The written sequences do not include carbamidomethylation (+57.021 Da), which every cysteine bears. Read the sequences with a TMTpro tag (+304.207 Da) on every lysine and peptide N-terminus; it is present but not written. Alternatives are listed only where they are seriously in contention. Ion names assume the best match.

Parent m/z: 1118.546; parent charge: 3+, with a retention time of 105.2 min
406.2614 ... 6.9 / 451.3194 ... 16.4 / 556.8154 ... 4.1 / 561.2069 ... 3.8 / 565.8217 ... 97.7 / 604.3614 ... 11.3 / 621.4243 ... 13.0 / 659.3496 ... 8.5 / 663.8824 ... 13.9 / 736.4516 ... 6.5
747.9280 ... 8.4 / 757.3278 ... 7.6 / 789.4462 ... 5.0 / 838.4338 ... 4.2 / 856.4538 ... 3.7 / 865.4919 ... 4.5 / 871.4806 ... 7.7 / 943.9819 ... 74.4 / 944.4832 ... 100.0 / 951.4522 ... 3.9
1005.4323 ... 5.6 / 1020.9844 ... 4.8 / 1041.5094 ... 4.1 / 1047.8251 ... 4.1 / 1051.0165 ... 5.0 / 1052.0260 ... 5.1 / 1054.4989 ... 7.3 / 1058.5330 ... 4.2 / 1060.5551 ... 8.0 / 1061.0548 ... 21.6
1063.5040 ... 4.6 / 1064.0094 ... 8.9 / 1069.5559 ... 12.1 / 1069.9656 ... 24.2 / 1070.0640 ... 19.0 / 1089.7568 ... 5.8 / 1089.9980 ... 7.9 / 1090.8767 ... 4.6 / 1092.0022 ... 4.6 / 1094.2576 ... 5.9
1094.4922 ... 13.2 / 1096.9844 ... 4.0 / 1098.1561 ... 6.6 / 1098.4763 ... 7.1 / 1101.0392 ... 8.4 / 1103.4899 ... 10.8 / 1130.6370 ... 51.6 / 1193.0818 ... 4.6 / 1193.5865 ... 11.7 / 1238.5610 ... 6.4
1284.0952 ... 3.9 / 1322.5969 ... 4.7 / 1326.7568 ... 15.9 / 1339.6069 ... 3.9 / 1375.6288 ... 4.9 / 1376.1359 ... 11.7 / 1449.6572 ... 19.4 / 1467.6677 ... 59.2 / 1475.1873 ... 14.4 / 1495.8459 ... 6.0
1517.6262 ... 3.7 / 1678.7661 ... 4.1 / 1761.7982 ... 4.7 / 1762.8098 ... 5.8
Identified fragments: 451.3194 -> y1, 621.4243 -> y3, 736.4516 -> y4, 865.4919 -> y5, 1130.6370 -> y8, 565.8217 -> y8++, 1326.7568 -> y10, 663.8824 -> y10++, 747.9280 -> y12++, 838.4338 -> y13++, 943.9819 -> y15++, 1058.5330 -> y17++, 1193.0818 -> y20++, 1375.6288 -> y23++, 406.2614 -> b1, 604.3614 -> b3, 1238.5610 -> b9, 1339.6069 -> b10, 1467.6677 -> b11, 1678.7661 -> b13, 556.8154 -> y8-H2O++, 789.4462 -> y13-H3PO4++, 871.4806 -> b6-H3PO4, 951.4522 -> b6-H2O, 1449.6572 -> b11-H2O, 1761.7982 -> b14-H3PO4, 561.2069 -> int PNT[Phospho]PA, 944.4832 -> y15++ isotope, 1193.5865 -> y20++ isotope, 1376.1359 -> y23++ isotope, 1762.8098 -> b14-H3PO4 isotope
Hits: {"TPTPST[Phospho]PGDTQPNT[Phospho]PAPVPPAEDGIK": "toss-up, 60%", "TPTPS[Phospho]TPGDTQPNT[Phospho]PAPVPPAEDGIK": "long shot, 35%"}
From protein: Chromodomain-helicase-DNA-binding protein 4 (Chd4, Q6PDQ2); Location: 1533-1558

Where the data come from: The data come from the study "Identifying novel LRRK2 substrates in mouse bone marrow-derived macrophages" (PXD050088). Derived from Mus musculus. The sample: material: bone marrow-derived macrophages. The digesting enzyme was trypsin. The measurements used Orbitrap Eclipse as the mass spectrometer and CID for fragmentation.